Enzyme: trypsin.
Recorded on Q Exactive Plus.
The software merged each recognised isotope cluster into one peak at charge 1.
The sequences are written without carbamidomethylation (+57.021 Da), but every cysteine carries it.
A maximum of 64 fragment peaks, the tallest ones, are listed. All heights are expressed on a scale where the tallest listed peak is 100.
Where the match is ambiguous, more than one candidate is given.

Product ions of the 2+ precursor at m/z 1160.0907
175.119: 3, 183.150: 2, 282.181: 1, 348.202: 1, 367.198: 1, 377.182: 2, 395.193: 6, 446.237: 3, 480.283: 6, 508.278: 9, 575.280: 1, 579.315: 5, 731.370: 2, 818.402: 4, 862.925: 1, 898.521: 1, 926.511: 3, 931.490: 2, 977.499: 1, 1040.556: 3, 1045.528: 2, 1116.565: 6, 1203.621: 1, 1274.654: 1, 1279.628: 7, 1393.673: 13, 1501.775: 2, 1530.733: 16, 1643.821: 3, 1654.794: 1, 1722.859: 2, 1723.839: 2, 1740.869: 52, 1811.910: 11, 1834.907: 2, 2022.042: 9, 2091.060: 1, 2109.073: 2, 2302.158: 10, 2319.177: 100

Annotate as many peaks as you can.
- 175.119: y1
- 282.181: int PLA
- 348.202: int PLH
- 367.198: a4
- 377.182: b4-H2O
- 395.193: b4
- 446.237: y4
- 480.283: a5
- 508.278: b5
- 575.280: y5
- 579.315: b6
- 731.370: y7
- 818.402: y8
- 898.521: a9
- 926.511: b9
- 931.490: y9
- 1040.556: b10
- 1045.528: y10
- 1116.565: y11
- 1203.621: b11
- 1274.654: b12
- 1279.628: y12
- 1393.673: y13
- 1501.775: b14
- 1530.733: y14
- 1643.821: y15
- 1722.859: y16-H2O
- 1723.839: y16-NH3
- 1740.869: y16
- 1811.910: y17
- 2022.042: y19
- 2091.060: y20-H2O
- 2109.073: y20
- 2319.177: precursor

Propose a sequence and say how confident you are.
[Gln->pyro-Glu]-QVSPLAPLHNYANLSGVEAAER
How sure: 0.99

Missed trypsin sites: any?
None present.

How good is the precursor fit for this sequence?
The theoretical m/z is 1160.0900, which gives an error of +0.6 ppm.

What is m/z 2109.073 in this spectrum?
The ion at m/z 2109.073 is y20, corresponding to the last 20 residues (SPLAPLHNYANLSGVEAAER), charge 1+.